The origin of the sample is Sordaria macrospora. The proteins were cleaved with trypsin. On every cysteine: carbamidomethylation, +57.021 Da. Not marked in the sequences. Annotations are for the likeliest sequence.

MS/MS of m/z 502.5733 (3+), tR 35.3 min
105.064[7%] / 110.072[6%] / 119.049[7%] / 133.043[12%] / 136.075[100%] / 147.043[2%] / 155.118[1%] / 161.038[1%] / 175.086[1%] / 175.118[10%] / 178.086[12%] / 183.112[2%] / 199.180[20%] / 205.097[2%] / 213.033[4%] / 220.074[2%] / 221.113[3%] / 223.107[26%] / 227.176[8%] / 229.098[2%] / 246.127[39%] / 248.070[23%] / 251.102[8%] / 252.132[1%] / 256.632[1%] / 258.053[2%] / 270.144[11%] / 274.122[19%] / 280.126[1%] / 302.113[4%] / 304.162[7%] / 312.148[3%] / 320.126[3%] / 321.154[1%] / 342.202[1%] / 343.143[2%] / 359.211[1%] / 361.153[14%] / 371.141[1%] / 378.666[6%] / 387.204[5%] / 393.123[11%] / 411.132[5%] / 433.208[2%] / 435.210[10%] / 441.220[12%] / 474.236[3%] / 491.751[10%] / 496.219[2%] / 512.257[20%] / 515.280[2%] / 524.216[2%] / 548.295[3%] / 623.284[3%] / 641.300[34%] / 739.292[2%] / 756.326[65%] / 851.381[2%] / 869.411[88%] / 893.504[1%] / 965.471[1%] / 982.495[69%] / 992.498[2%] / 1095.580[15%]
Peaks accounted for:
mz,ion
175.12,y1
304.16,y2
441.22,y3
221.11,y3^2
512.26,y4
256.63,y4^2
641.30,y5
321.15,y5^2
756.33,y6
378.67,y6^2
869.41,y7
435.21,y7^2
982.50,y8
491.75,y8^2
1095.58,y9
548.30,y9^2
251.10,b2
411.13,b3
524.22,b4
623.28,y5-18
312.15,y5-18^2
965.47,y8-17
393.12,b3-18
223.11,a2
496.22,a4
199.18,internal-II-28
220.07,internal-SC-28
227.18,internal-II
246.13,internal-CI-28
248.07,internal-SC
274.12,internal-CI
342.20,internal-ILD
343.14,internal-SCI-18
361.15,internal-SCI
387.20,internal-CII
474.24,internal-SCII
110.07,imm H
133.04,imm C(cam)
136.08,imm Y
Proposed peptides:
  YSCIILDEAHER: 0.99
Formula: C64H100N18O22S; Calculated monoisotopic mass: 1504.6980 Da; Protein: RNA helicase (SMACR_02354, A0A8S8ZYB8); Protein positions: 222-233; Observed mass: 1504.698 Da